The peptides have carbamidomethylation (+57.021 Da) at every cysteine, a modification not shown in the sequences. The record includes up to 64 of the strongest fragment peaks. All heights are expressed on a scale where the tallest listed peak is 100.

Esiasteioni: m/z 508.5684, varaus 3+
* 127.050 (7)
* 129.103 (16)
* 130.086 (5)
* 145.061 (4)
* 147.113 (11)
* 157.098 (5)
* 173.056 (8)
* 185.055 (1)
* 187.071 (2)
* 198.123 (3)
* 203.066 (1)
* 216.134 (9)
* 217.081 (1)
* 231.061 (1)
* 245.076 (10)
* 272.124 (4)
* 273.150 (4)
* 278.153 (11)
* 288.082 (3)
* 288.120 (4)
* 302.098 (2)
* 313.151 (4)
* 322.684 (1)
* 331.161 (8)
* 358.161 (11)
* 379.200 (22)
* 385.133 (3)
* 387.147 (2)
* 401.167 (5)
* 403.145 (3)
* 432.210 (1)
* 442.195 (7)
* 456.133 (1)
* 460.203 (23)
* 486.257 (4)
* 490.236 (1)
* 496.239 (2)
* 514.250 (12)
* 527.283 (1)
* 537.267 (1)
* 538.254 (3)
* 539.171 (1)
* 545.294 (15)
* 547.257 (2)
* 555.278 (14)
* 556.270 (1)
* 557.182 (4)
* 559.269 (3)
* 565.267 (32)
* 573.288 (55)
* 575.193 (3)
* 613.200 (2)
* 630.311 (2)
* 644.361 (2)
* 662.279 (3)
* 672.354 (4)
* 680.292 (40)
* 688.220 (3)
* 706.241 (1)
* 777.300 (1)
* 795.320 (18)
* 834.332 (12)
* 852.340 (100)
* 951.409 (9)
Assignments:
ion	m/z
y1 +K	147.113
y2 +M	278.153
y3 +T	379.200
y5 +GE	565.267
y6 +D	680.292
y7 +D	795.320
y8 +G	852.340
y9 +V	951.409
b2 +SK	216.134
b3 +D	331.161
b4 +E	460.203
b5 +I	573.288
b6 +V	672.354
y1-18	129.103
y1-17	130.086
y4-18	490.236
y5-18	547.257
y6-18	662.279
y8-18	834.332
b2-18	198.123
b3-18	313.151
b4-18	442.195
b5-18	555.278
a4	432.210
a5	545.294
a6	644.361
int GD-28	145.061
int VG	157.098
int GD	173.056
int GE	187.071
int DD-28	203.066
int DE-28	217.081
int DD	231.061
int DE	245.076
int VGD	272.124
int GDD	288.082
int GET	288.120
int DGE	302.098
int DEI	358.161
int DGET	403.145
int KDEI	486.257
Candidate: SKDEIVGDDGETMK (0.99)
Modified residues: none
Formula: C61H102N16O27S
Theoretical neutral mass: 1522.6821 Da
Error: +0.8 ppm
Intensity explained: 88%
Backbone bonds with an ion: 11 of 13
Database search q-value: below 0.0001
Protein: Proteasome subunit alpha type (SMACR_06755, A0A8S8ZT95)
Taxon: Sordaria macrospora
Measured neutral mass: 1522.683 Da
Residues whose order the peaks leave open: S1-K2, G10-E11

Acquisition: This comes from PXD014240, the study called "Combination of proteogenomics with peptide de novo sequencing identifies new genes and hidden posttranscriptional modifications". Source organism: Sordaria macrospora. Sample details: strain: R19027 (wild type); genotype: wild type; genome: PRJNA391581; material: mycelium; time: 7 days; medium: BMM liquid medium; method: trypsin digestion, pH 8. Proteolysis: trypsin.